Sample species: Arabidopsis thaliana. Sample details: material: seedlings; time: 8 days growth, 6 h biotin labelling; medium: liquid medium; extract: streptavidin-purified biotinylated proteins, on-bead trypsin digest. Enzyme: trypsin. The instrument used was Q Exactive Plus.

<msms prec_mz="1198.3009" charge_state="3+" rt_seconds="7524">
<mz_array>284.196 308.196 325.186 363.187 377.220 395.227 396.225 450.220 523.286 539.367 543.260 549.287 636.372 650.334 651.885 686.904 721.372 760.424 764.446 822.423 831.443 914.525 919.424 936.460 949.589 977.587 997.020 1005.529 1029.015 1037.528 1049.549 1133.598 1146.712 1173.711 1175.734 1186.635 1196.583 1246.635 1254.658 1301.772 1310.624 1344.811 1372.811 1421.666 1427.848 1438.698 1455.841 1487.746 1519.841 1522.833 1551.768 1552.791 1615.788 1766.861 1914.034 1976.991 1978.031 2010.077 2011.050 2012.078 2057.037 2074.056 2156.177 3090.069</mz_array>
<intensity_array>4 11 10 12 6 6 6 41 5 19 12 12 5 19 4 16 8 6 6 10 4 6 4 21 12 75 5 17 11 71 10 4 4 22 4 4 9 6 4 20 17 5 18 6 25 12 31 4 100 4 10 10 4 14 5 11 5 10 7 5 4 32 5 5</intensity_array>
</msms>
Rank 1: GLLVRPQGGVPVQAM(ox)PPLSQLQNM(ox)INTATVSSEK
Chance of being right: 0.99
Mods: oxidation on M15 and oxidation on M24; Error: +1.6 ppm; Backbone bonds with an ion: 21 of 33; Precursor neutral mass: 3591.881 Da
Explained peaks:
  1519.841 b15
  977.587 b10
  1037.528 y19++
  450.220 y4
  2074.056 y19
  1455.841 b15-CH4SO
  1173.711 b12
  936.460 y9
  1301.772 b13
  650.334 y6
  539.367 b5
  1372.811 b14
  1005.529 y19-CH4SO++
  1310.624 y12
  686.904 b14++
  1766.861 y16
  549.287 y5
  949.589 a10
  1438.698 y13
  543.260 internal-PVQAM(ox)
  363.187 y3
  308.196 internal-PPL
  1976.991 y18
  1029.015 y19-NH3++
  1049.549 y10
  325.186 internal-PVQ
  1551.768 y14
  822.423 y8
  1196.583 y11
  721.372 y7
  1246.635 y12-CH4SO
  395.227 internal-PPLS
  1421.666 y13-NH3
  396.225 internal-PVQA
  760.424 b15++
  636.372 internal-PPLSQL
  523.286 internal-PPLSQ
  1344.811 a14
  2057.037 y19-NH3
  284.196 b3